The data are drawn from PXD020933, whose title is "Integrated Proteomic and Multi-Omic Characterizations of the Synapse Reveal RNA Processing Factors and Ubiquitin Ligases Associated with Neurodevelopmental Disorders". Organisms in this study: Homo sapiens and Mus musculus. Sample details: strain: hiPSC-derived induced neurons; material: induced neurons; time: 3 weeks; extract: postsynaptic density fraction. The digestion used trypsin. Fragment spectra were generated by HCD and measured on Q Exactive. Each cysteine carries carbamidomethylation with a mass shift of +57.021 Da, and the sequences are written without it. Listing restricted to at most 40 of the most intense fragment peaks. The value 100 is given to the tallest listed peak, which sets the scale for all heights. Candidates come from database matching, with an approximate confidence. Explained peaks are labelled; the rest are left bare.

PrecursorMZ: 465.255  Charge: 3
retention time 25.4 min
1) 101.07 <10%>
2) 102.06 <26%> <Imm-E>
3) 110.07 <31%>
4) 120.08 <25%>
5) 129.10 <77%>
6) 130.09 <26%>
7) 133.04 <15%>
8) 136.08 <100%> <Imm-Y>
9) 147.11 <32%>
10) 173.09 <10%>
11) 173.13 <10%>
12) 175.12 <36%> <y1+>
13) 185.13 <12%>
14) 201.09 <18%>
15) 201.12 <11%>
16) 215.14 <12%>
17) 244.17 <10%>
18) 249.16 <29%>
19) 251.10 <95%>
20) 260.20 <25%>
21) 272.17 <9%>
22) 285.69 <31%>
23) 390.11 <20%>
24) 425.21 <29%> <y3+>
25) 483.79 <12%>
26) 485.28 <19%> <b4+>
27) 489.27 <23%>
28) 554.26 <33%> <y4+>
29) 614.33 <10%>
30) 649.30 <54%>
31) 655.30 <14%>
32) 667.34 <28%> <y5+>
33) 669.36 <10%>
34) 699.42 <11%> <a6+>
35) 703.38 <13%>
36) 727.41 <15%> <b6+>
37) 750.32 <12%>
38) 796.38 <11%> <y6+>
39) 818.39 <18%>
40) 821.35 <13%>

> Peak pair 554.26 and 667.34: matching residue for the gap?
A residue mass of 113.08, that of leucine or isoleucine (L/I), matches the observed gap of 113.08.

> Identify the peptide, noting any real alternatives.
RKAEIELEYSR
Chance of being right: 99%
Could also be: none close

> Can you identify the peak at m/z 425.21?
m/z 425.21 is identified as y3+, representing the last 3 residues (YSR), charge 1+.

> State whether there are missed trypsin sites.
2 in total, after R1 and K2.

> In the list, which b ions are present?
b4 and b6.

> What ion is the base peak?
The peak at m/z 136.08 is assigned to Imm-Y, which represents the immonium ion of tyrosine.